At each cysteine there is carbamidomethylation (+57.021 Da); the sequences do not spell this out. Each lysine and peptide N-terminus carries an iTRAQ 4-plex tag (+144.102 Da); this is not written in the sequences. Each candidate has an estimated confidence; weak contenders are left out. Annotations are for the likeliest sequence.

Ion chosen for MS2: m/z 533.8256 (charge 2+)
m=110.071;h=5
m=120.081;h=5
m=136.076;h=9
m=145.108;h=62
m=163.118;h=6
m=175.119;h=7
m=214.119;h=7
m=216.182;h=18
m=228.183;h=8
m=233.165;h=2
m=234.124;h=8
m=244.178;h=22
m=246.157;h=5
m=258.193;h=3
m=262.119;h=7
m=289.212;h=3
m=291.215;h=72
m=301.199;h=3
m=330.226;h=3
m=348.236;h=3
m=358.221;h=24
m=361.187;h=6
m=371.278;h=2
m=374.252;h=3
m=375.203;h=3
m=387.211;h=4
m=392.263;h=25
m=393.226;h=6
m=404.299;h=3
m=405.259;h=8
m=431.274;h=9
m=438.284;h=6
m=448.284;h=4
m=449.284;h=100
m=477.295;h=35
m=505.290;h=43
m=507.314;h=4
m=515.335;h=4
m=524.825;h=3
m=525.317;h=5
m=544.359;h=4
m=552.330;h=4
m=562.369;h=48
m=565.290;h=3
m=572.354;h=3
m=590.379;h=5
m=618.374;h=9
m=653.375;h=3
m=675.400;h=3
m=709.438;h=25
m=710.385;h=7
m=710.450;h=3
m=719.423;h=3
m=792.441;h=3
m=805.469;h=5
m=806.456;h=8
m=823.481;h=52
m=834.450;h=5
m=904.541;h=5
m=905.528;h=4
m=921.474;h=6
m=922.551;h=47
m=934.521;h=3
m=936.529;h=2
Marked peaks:
| m/z | ion |
|---|---|
| 291.215 | y(1) |
| 392.263 | y(2) |
| 449.284 | y(3) |
| 562.369 | y(4) |
| 709.438 | y(5) |
| 823.481 | y(6) |
| 244.178 | b(1) |
| 358.221 | b(2) |
| 505.290 | b(3) |
| 618.374 | b(4) |
| 675.400 | b(5) |
| 374.252 | y(2)-H2O |
| 431.274 | y(3)-H2O |
| 544.359 | y(4)-H2O |
| 805.469 | y(6)-H2O |
| 806.456 | y(6)-NH3 |
| 216.182 | a(1) |
| 330.226 | a(2) |
| 477.295 | a(3) |
| 590.379 | a(4) |
| 524.825 | precursor-H2O++ |
| 525.317 | precursor-NH3++ |
| 234.124 | NF-CO internal |
| 262.119 | NF internal |
| 375.203 | NFI internal |
| 120.081 | immonium F |
| 145.108 | whole tag |
Interpretation: VNFIGTK
Posterior probability: 99%
Could also be: none
Elemental formula: C44[13C]6H83N11[15N]2O12 | Monoisotopic mass: 1065.6426 Da | Share of listed intensity explained: 75% | Backbone bonds with an ion: 6 of 6 | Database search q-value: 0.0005 | From protein: Sterol-4-alpha-carboxylate 3-dehydrogenase, decarboxylating (Nsdhl, Q9R1J0) | Species: Mus musculus | Measured neutral mass: 1065.637 Da

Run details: Taxon: Mus musculus. Sample conditions: material: sperm; itraq mix: Cmtm4 knockout and wild type. The enzyme used for digestion was trypsin. These spectra were measured on Q Exactive.